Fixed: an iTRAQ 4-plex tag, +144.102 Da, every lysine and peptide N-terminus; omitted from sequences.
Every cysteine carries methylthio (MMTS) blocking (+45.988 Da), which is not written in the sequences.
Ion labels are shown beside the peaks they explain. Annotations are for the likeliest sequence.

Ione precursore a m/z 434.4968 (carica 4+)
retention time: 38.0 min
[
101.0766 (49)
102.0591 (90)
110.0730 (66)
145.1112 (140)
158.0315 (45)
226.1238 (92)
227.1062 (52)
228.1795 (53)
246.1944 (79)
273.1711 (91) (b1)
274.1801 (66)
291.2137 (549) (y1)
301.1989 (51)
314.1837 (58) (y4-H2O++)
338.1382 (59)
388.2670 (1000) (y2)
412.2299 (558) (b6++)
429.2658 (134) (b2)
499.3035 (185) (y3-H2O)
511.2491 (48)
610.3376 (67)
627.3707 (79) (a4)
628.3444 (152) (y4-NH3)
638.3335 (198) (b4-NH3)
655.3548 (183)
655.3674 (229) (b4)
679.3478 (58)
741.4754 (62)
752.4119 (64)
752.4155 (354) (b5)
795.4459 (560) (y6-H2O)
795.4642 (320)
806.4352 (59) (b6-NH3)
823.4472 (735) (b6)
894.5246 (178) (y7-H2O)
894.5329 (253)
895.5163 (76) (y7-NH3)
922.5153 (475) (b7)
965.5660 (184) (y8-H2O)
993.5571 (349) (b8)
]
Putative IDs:
- QRPEPAVAPQEPK (prob. 99%)
Modifications: only the fixed ones | Molecular formula: C71[13C]6H127N21[15N]2O22 | Theoretical neutral mass: 1733.9668 Da | Mass error: -5.0 ppm | Species: Acidithiobacillus ferrooxidans | Residues whose order the peaks leave open: P3-E4, P9-E11

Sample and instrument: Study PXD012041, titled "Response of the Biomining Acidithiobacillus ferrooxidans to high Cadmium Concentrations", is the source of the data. This one is from Acidithiobacillus ferrooxidans ATCC 53993. Conditions of this sample: strain: ATCC 53993; material: cells; itraq mix: control (114), adapted to 100 mM CdSO4 (115), 60 min shock in 75 mM CdSO4 (116). Cleavage enzyme: trypsin. What were the spectra measured on? TripleTOF 5600.